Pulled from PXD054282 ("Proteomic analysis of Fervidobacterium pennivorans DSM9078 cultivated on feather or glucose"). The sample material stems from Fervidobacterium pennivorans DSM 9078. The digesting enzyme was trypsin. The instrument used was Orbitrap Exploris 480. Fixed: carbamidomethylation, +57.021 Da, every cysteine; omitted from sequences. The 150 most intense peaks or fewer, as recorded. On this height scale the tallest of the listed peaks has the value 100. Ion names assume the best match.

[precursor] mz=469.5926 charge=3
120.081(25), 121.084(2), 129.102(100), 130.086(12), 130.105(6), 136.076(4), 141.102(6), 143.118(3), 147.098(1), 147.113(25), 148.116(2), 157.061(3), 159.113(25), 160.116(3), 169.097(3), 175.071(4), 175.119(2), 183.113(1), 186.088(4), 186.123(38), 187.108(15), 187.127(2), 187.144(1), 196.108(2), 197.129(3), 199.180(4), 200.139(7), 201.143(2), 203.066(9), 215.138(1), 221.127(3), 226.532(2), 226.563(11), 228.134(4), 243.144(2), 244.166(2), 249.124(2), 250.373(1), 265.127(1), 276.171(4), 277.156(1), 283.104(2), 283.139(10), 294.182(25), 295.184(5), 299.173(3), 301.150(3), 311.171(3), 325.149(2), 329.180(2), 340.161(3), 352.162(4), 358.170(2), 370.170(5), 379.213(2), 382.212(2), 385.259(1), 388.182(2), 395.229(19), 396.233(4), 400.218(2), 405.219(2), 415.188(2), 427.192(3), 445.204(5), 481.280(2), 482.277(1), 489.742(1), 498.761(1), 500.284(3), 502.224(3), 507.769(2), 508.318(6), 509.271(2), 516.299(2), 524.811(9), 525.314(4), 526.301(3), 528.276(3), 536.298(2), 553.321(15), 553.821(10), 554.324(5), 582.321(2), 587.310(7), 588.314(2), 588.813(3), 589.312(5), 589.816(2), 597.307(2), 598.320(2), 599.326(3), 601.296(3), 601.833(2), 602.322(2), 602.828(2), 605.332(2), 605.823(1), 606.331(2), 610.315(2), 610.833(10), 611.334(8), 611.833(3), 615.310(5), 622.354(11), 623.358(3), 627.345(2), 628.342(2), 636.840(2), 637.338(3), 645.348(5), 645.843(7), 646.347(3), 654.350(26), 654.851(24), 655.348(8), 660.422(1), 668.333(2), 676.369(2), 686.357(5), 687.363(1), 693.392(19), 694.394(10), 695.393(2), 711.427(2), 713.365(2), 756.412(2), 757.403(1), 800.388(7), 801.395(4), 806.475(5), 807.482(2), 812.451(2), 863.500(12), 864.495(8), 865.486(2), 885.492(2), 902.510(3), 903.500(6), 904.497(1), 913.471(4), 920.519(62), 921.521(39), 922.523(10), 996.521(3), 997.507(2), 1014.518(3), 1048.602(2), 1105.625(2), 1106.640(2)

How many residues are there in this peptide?
14 residues in total.

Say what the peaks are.
120.081 immonium F; 121.084 immonium F M+1; 129.102 y1-H2O; 130.086 y1-NH3; 130.105 y1-H2O M+1; 147.113 y1; 148.116 y1 M+1; 159.113 a2; 160.116 a2 M+1; 169.097 b2-H2O; 175.071 internal-SD-CO; 186.088 internal-AN; 186.123 internal-GK; 187.108 b2; 187.127 internal-GK M+1; 187.144 internal-LT-CO; 197.129 internal-LT-H2O; 200.139 internal-NL-CO; 201.143 internal-NL-CO M+1; 203.066 internal-SD; 215.138 internal-LT; 221.127 internal-TF-CO; 228.134 internal-NL; 243.144 internal-GKG; 249.124 internal-TF; 276.171 y2-H2O; 277.156 y2-NH3; 294.182 y2; 295.184 y2 M+1; 299.173 internal-IAN; 301.150 b7++; 311.171 internal-NLT-H2O; 329.180 internal-NLT; 358.170 internal-DGKG; 388.182 internal-SDGK; 395.229 y3; 396.233 y3 M+1; 400.218 internal-ANLT; 508.318 y4; 516.299 y10-NH3++; 524.811 y10++; 525.314 y10++ M+1; 553.321 y11++; 553.821 y11++ M+1; 554.324 y11++ M+2; 601.296 b7; 601.833 y12-H2O++; 602.322 y12-NH3++; 602.828 y12-NH3++ M+1; 605.332 y5-NH3; 610.833 y12++; 611.334 y12++ M+1; 611.833 y12++ M+2; 622.354 y5; 623.358 y5 M+1; 645.348 y13-H2O++; 645.843 y13-NH3++; 646.347 y13-NH3++ M+1; 654.350 y13++; 654.851 y13++ M+1; 655.348 y13++ M+2; 676.369 y6-NH3; 693.392 y6; 694.394 y6 M+1; 695.393 y6 M+2; 806.475 y7; 807.482 y7 M+1; 863.500 y8; 902.510 y9-H2O; 903.500 y9-NH3; 904.497 y9-NH3 M+1; 920.519 y9; 921.521 y9 M+1; 922.523 y9 M+2; 1105.625 y11

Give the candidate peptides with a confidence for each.
VSDGKGGIANLTFK, 99%

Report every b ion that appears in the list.
b2 and b7.

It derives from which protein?
Uncharacterized protein (Ferpe_1343, H9UD27), residues 285 to 298.

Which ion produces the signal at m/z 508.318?
The ion y4 gives the peak at m/z 508.318; it corresponds to the last 4 residues (LTFK), charge 1+.